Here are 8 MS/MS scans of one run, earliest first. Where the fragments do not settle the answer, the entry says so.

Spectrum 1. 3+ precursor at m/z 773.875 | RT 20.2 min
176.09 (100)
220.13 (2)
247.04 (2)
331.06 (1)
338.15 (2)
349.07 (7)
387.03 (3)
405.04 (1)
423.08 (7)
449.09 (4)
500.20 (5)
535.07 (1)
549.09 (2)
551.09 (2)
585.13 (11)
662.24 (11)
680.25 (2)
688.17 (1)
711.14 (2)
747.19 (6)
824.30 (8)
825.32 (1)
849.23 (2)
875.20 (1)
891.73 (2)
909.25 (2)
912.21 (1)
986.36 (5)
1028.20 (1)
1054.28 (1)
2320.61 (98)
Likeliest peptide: unidentified

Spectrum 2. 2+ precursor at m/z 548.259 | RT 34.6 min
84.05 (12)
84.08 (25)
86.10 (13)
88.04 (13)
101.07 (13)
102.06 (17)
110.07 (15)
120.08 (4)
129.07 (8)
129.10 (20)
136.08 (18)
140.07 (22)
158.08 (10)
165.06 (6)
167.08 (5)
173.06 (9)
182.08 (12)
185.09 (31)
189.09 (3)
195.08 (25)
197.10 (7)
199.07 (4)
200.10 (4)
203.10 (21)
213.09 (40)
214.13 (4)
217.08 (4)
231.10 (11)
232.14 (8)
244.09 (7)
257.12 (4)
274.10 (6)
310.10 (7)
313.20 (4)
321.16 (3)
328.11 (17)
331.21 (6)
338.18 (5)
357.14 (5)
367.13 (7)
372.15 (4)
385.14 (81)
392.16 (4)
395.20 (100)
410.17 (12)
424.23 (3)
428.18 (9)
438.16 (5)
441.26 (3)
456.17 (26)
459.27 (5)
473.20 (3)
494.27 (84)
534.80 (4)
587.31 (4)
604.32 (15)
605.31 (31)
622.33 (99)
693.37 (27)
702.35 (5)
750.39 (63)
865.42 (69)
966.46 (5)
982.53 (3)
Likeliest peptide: ETDQNIRYG, 95%
Mods: none | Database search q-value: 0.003
Assignments:
84.05	Imm-E-18
86.10	Imm-L/I
88.04	Imm-D
101.07	Imm-Q
102.06	a1
136.08	Imm-Y
189.09	internal TD-28
199.07	internal TD-18
203.10	a2
213.09	b2-18
217.08	internal TD
231.10	b2
244.09	internal DQ
328.11	b3-18
395.20	y3
456.17	b4-18
605.31	y5-17
622.33	y5
750.39	y6
865.42	y7
966.46	y8

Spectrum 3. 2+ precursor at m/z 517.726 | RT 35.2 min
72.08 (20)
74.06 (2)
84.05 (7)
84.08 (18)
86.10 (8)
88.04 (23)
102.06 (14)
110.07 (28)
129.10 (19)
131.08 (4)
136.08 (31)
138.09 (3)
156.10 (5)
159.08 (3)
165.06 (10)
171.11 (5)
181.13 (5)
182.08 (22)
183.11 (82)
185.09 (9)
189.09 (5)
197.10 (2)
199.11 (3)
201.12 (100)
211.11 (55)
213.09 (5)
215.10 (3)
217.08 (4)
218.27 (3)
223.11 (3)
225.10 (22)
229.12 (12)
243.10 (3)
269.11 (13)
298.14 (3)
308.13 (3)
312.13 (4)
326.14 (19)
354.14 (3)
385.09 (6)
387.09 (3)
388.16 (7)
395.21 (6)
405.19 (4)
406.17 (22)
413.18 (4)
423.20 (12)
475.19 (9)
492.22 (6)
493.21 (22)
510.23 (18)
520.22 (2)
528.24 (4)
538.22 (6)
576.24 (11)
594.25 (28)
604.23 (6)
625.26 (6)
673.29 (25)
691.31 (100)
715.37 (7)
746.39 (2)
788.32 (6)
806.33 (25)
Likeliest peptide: EVDPTSHSY, 99%
Mods: none | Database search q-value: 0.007
Assignments:
72.08	Imm-V
74.06	Imm-T
84.05	Imm-E-18
88.04	Imm-D
102.06	a1
110.07	Imm-H
136.08	Imm-Y
171.11	internal PT-28
182.08	y1
185.09	internal DP-28
189.09	internal TS
197.10	internal SH-28
199.11	internal PT
201.12	a2
211.11	b2-18
213.09	internal DP
215.10	internal VD
225.10	internal SH
229.12	b2
269.11	y2
312.13	internal SHS
326.14	b3-18
388.16	y3-18
406.17	y3
413.18	internal TSHS
423.20	internal PTSH
475.19	y4-18
493.21	y4
510.23	internal PTSHS
576.24	y5-18
594.25	y5
673.29	y6-18
691.31	y6
788.32	y7-18
806.33	y7

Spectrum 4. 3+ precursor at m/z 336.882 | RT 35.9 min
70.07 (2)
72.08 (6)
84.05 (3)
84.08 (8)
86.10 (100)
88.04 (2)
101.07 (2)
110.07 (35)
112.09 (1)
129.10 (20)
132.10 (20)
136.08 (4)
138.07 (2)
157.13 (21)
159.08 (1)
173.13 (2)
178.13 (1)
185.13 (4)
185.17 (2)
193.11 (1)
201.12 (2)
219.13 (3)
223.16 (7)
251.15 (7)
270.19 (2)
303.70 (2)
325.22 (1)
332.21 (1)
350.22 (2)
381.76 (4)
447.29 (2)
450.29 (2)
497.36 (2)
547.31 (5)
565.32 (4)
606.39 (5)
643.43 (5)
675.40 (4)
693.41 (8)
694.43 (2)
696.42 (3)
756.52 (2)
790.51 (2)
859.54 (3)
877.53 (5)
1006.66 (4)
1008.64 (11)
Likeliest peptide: ALKHRALSL, 90%
Mods: none | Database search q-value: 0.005
Assignments:
84.08	Imm-K-17
86.10	Imm-L/I
110.07	Imm-H
112.09	Imm-R-17
132.10	y1
157.13	a2
185.13	b2
201.12	y2-18
219.13	y2
303.70	b5^2+
332.21	y3
606.39	b5
696.42	y6
790.51	b7
859.54	b8-18
877.53	b8
1008.64	parent

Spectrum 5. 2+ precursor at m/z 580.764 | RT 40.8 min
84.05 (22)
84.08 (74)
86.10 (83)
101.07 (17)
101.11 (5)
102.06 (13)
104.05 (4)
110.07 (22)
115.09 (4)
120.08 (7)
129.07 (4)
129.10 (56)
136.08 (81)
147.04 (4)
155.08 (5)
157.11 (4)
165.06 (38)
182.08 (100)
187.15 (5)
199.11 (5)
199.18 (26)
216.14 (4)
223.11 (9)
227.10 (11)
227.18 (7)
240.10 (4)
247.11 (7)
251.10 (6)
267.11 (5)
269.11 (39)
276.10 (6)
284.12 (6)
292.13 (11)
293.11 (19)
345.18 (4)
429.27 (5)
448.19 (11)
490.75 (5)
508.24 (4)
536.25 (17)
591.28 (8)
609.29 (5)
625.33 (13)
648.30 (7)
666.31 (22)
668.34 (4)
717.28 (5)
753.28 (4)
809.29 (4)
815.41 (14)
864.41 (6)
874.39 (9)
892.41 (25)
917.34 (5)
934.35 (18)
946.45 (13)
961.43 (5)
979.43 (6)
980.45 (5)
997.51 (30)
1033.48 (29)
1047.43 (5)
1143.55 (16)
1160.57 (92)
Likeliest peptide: KTDYTGPESY, 98%
Mods: none | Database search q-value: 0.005
Assignments:
84.05	Imm-E-18
84.08	Imm-K-17
101.11	a1
102.06	Imm-E
136.08	Imm-Y
182.08	y1
251.10	y2-18
269.11	y2
284.12	internal GPE
345.18	b3
508.24	b4
591.28	b5-18
609.29	b5
648.30	b6-18
666.31	b6
864.41	a8
874.39	b8-18
892.41	b8
961.43	b9-18
979.43	b9

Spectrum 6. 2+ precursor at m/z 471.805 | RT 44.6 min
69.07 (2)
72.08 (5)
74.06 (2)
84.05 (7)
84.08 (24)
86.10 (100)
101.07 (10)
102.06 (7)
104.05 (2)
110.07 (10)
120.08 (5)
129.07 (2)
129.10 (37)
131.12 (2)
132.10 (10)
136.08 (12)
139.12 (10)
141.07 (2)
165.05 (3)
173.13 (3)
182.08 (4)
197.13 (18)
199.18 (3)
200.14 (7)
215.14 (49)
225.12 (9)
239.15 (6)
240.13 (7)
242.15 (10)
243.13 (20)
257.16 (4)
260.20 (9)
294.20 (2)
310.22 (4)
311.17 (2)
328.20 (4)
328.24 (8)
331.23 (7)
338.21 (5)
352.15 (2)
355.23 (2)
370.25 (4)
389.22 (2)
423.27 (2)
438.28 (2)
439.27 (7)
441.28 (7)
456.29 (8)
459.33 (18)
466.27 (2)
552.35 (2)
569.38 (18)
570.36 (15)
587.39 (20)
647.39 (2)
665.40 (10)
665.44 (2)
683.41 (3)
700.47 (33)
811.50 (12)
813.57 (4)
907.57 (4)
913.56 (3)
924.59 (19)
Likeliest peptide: ELIQKAKL, 95%
Mods: none | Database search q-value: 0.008
Assignments:
84.05	Imm-E-18
84.08	Imm-K-17
86.10	Imm-L/I
101.07	Imm-Q
102.06	a1
132.10	y1
200.14	internal KA
215.14	a2
225.12	b2-18
242.15	internal IQ
243.13	b2
257.16	internal QK
260.20	y2
294.20	y5^2+
328.20	internal QKA
328.24	internal KAK
331.23	y3
338.21	b3-18
355.23	internal LIQ
370.25	internal IQK
441.28	internal IQKA
456.29	internal QKAK
459.33	y4
466.27	b4-18
570.36	y5-17
587.39	y5
665.40	b6-18
683.41	b6
700.47	y6
811.50	b7

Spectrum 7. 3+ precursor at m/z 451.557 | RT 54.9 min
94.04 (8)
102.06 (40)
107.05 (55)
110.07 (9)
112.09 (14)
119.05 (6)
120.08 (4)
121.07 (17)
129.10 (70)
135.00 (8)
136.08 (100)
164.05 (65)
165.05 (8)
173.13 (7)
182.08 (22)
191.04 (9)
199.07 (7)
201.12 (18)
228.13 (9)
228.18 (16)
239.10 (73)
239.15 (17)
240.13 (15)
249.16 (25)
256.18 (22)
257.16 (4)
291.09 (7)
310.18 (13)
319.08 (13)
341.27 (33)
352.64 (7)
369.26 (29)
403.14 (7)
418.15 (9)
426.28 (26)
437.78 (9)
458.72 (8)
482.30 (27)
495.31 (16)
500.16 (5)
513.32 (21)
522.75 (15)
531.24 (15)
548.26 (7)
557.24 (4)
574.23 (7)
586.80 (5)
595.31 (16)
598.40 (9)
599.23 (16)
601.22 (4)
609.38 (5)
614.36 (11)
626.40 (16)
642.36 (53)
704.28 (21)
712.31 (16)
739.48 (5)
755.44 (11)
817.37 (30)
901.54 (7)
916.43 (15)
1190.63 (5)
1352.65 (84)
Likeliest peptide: no reliable match

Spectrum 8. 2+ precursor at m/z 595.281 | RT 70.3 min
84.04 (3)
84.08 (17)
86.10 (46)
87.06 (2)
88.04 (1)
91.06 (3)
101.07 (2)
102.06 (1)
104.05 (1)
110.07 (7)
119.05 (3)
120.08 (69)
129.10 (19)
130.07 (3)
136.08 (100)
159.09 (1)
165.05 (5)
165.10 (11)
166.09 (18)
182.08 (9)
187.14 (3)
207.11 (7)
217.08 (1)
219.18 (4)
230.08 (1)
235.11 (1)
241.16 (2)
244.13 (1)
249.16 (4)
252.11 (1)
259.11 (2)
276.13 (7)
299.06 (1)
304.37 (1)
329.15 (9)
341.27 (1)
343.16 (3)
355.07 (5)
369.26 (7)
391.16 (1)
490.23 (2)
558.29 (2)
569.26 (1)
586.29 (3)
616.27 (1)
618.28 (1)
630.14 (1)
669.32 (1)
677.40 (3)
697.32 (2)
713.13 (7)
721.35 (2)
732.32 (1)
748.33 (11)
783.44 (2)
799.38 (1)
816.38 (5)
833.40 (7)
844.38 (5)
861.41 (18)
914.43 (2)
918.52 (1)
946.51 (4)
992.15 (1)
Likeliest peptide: FQDKDNLYF, 85%
Mods: none | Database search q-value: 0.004
Assignments:
84.04	Imm-Q-17
84.08	Imm-K-17
86.10	Imm-L/I
87.06	Imm-N
88.04	Imm-D
101.07	Imm-Q
120.08	Imm-F
136.08	Imm-Y
166.09	y1
230.08	internal DN
244.13	internal DK
259.11	b2-17
276.13	b2
329.15	y2
343.16	internal DNL
391.16	b3
616.27	b5-18
748.33	b6
844.38	b7-17
861.41	b7
914.43	y7

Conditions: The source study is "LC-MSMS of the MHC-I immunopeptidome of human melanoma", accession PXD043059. Material from Homo sapiens was analysed. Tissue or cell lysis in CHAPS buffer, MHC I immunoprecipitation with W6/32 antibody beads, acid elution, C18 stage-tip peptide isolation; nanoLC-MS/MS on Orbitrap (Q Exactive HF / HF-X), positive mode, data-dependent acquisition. Sample details: extract: MHC class I immunoprecipitated peptides. Digestion: none; peptides measured without protease treatment.